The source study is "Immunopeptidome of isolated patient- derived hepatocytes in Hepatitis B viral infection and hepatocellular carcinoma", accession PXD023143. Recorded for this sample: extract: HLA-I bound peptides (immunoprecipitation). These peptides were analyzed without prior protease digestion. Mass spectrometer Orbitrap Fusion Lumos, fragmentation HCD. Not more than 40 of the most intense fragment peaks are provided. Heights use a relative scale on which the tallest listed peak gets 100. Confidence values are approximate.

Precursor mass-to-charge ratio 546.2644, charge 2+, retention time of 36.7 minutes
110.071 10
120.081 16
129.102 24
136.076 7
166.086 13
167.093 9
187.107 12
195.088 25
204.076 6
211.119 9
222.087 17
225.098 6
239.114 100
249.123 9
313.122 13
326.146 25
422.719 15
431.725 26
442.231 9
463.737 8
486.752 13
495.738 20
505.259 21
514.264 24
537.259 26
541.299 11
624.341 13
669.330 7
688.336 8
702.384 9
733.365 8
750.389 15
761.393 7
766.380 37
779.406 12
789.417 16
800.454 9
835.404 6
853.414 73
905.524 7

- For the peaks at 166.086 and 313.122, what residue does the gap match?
  They sit 147.036 apart, and that matches methionine (M) with oxidation (residue mass 147.035).

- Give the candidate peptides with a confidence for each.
  THSPKEVM[Oxidation]F (99%)

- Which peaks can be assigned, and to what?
  239.114  b(2)
853.414  y(7)
766.380  y(6)
537.259  p-H2O²⁺
326.146  b(3)
514.264  p-CH4SO²⁺
495.738  y(8)²⁺
789.417  y(7)-CH4SO
120.081  imm F
313.122  y(2)
166.086  y(1)
779.406  b(7)
110.071  imm H
442.231  int(SPKE)
702.384  y(6)-CH4SO
249.123  y(2)-CH4SO
211.119  a(2)
463.737  y(8)-CH4SO²⁺
669.330  y(5)
761.393  b(7)-H2O
225.098  int(HS)
835.404  y(7)-H2O

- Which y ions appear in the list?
  y1, y2, y5, y6, y7 and y8.